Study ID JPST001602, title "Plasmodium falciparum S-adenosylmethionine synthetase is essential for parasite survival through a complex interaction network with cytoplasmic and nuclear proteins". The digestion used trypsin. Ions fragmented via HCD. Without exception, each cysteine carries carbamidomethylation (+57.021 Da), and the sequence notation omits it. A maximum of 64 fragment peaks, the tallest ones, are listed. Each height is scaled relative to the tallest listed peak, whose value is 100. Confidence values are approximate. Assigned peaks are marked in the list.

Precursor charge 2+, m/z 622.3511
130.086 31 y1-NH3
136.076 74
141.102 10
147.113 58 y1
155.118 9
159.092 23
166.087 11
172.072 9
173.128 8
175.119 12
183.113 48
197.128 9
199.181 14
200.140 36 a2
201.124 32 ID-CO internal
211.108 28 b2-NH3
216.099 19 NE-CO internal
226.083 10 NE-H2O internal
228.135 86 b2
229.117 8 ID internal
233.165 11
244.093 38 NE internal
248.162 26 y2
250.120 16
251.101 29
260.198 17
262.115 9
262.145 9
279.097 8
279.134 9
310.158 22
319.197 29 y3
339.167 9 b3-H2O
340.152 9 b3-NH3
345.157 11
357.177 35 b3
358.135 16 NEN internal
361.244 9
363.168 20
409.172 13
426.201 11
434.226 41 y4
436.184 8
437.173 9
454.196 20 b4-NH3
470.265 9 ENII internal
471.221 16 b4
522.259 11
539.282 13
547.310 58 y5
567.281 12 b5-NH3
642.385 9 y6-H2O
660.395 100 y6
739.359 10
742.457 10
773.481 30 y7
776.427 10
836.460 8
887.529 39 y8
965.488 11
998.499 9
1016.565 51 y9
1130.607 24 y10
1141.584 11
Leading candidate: LNENIIIDATK [99%]
Share of listed intensity explained: 62%
Cleavages seen: 10 of 10
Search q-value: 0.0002